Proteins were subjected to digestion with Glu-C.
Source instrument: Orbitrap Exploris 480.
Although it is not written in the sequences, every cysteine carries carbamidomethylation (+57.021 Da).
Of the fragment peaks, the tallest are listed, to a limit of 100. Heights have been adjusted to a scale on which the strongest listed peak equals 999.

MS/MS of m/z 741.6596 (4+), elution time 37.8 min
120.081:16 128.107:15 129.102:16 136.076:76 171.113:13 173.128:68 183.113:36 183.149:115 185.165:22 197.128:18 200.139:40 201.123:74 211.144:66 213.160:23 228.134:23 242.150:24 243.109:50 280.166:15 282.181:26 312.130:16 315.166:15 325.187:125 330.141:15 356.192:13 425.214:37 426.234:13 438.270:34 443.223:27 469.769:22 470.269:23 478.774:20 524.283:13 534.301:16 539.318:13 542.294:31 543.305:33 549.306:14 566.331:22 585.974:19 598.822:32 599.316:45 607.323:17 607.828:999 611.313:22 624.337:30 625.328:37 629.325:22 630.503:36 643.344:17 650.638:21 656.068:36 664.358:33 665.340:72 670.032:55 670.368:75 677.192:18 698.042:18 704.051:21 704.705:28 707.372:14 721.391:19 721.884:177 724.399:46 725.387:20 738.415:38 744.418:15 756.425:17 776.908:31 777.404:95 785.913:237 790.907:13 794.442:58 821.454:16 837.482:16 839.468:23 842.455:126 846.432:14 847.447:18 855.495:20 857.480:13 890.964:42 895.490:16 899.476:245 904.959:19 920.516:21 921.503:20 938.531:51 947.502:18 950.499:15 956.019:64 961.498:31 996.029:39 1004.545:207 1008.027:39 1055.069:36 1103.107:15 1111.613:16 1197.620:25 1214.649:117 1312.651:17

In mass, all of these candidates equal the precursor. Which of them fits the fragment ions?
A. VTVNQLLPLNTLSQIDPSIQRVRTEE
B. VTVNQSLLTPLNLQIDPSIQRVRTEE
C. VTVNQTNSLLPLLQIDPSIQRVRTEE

B, i.e. VTVNQSLLTPLNLQIDPSIQRVRTEE.

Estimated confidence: 99%
Fragment annotation:
607.828 → y10++
899.476 → y15++
785.913 → y13++
1004.545 → y17++
721.884 → y12++
842.455 → y14++
325.187 → int(PLN)
1214.649 → y10
183.149 → int(PL-CO)
777.404 → y13-NH3++
670.368 → y17+++ iso1
201.123 → b2
665.340 → y11++
173.128 → a2
211.144 → int(PL)
956.019 → y16++
670.032 → y17+++
938.531 → b9-H2O
243.109 → int(NQ)
724.399 → b7-H2O
599.316 → y10-NH3++
890.964 → y15-NH3++
200.139 → int(LN-CO)
996.029 → y17-NH3++
1055.069 → y18++
183.113 → b2-H2O
438.270 → int(PLNL)
598.822 → y10-H2O++
542.294 → b5
776.908 → y13-H2O++
443.223 → int(TVNQ)
282.181 → b3-H2O
1197.620 → y10-NH3
242.150 → int(LQ)
228.134 → int(LN)
629.325 → b6
611.313 → b6-H2O
566.331 → int(PLNLQ)
725.387 → b7-NH3
855.495 → b8
947.502 → y16-NH3++
1312.651 → y11-NH3
837.482 → b8-H2O
312.130 → int(NQS-H2O)
1111.613 → y19++
330.141 → int(NQS)
1103.107 → y19-NH3++
315.166 → int(TVN)
426.234 → int(TPLN)
356.192 → int(NLQ)
524.283 → y13+++